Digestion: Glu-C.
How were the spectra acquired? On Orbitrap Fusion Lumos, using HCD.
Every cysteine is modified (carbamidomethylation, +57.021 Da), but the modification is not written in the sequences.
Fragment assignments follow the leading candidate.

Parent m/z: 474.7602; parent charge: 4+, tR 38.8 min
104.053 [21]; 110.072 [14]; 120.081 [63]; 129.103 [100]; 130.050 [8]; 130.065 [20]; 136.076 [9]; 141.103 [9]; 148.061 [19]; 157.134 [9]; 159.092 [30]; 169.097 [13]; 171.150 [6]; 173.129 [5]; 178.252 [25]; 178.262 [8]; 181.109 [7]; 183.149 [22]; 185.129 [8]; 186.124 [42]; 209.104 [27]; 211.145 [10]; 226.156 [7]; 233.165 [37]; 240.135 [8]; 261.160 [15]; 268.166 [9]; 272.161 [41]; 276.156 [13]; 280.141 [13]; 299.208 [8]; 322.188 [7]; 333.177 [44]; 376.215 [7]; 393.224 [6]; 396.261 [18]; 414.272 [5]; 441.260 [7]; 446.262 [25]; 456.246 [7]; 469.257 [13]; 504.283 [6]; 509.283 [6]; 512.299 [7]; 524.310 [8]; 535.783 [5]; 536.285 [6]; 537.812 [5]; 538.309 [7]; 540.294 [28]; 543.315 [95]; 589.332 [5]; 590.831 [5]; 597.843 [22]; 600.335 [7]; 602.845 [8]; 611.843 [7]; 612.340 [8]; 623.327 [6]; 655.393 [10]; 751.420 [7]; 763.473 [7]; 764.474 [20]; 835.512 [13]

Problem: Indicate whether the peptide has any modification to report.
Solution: No modifications to list.

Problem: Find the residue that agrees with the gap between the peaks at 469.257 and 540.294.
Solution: Subtraction gives 71.037, which matches the residue mass of alanine (A) (71.037).

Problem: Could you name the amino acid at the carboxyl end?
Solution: Glutamate [E].

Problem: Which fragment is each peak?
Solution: 148.06 [y1 +E], 276.16 [y2 +K], 333.18 [y3 +G], 446.26 [y4 +L], 543.32 [y5 +P], 272.16 [y5^2], 261.16 [b2 +FL], 469.26 [b4 +AH], 540.29 [b5 +A], 611.84 [b11^2], 130.05 [y1-18], 233.17 [a2], 441.26 [a4], 512.30 [a5], 141.10 [int(AP-28)], 157.13 [int(LA-28)], 169.10 [int(AP)], 181.11 [int(AH-28)], 183.15 [int(PL-28)], 185.13 [int(LA)], 186.12 [int(KG)], 209.10 [int(AH)], 211.15 [int(PL)], 268.17 [int(PLG)], 280.14 [int(AHA)], 299.21 [int(KGL)], 322.19 [int(LAH)], 393.22 [int(LAHA)], 396.26 [int(PLGK)], 104.05 [immonium M], 110.07 [immonium H], 120.08 [immonium F], 159.09 [immonium W], 612.34 [b11^2 isotope]

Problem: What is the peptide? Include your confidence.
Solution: FLAHAPTKGLWMPLGKE 99%

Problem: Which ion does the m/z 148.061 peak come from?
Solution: m/z 148.061 is labelled y1, which refers to the last residue (E), charge 1+.